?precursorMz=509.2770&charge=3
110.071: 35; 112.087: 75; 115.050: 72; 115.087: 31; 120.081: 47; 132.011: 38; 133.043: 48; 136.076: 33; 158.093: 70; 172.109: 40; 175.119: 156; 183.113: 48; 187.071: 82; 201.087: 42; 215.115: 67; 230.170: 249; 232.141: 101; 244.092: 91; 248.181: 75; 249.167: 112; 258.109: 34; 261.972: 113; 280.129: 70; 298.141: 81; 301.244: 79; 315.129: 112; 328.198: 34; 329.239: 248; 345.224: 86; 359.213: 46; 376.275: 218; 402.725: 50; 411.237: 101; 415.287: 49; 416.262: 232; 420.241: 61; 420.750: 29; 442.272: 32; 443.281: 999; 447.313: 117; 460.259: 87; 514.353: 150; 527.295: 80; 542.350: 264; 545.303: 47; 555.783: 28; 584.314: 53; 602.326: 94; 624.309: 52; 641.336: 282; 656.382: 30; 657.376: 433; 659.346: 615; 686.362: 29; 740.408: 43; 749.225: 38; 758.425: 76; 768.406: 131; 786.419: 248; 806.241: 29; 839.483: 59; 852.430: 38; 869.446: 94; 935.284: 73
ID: [TMT6plex]-VNVDE[Dehydrated]VGGEALGR (prob. 65%); or [TMT6plex]-VNVDEVGGE[Dehydrated]ALGR (prob. 15%)
The site of the modification is ambiguous.
Matched peaks for the first candidate:
110.071: 35 [?]; 112.087: 75 [immonium R-17]; 115.050: 72 [int GG]; 115.087: 31 [?]; 120.081: 47 [?]; 132.011: 38 [?]; 133.043: 48 [?]; 136.076: 33 [?]; 158.093: 70 [y1-17]; 172.109: 40 [?]; 175.119: 156 [y1]; 183.113: 48 [?]; 187.071: 82 [int GE]; 201.087: 42 [int EA]; 215.115: 67 [y2-17]; 230.170: 249 [whole tag]; 232.141: 101 [y2]; 244.092: 91 [int GGE]; 248.181: 75 [?]; 249.167: 112 [?]; 258.109: 34 [int GEA]; 261.972: 113 [?]; 280.129: 70 [?]; 298.141: 81 [?]; 301.244: 79 [a1]; 315.129: 112 [int GGEA]; 328.198: 34 [y3-17]; 329.239: 248 [b1]; 345.224: 86 [y3]; 359.213: 46 [?]; 376.275: 218 [?]; 402.725: 50 [?]; 411.237: 101 [?]; 415.287: 49 [a2]; 416.262: 232 [y4]; 420.241: 61 [?]; 420.750: 29 [?]; 442.272: 32 [?]; 443.281: 999 [b2]; 447.313: 117 [?]; 460.259: 87 [?]; 514.353: 150 [a3]; 527.295: 80 [y5-18]; 542.350: 264 [b3]; 545.303: 47 [y5]; 555.783: 28 [?]; 584.314: 53 [y6-18]; 602.326: 94 [y6]; 624.309: 52 [?]; 641.336: 282 [y7-18]; 656.382: 30 [?]; 657.376: 433 [b4]; 659.346: 615 [y7]; 686.362: 29 [?]; 740.408: 43 [y8-18]; 749.225: 38 [?]; 758.425: 76 [?]; 768.406: 131 [b5]; 786.419: 248 [?]; 806.241: 29 [?]; 839.483: 59 [?]; 852.430: 38 [?]; 869.446: 94 [y9]; 935.284: 73 [?]

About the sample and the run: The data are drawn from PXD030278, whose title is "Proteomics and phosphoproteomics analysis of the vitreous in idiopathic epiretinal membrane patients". Derived from Homo sapiens. The study characterizes the vitreous proteome and phosphoproteome of patients with idiopathic epiretinal membrane, compared with patients with idiopathic macular hole as controls, to find fibrosis-related biomarkers and therapeutic targets. Samples were TMT-labelled and pooled, with parallel reaction monitoring used for verification. The sample: material: vitreous humor. Protein digestion was performed with trypsin. MS/MS on Orbitrap Exploris 480, fragmentation by HCD.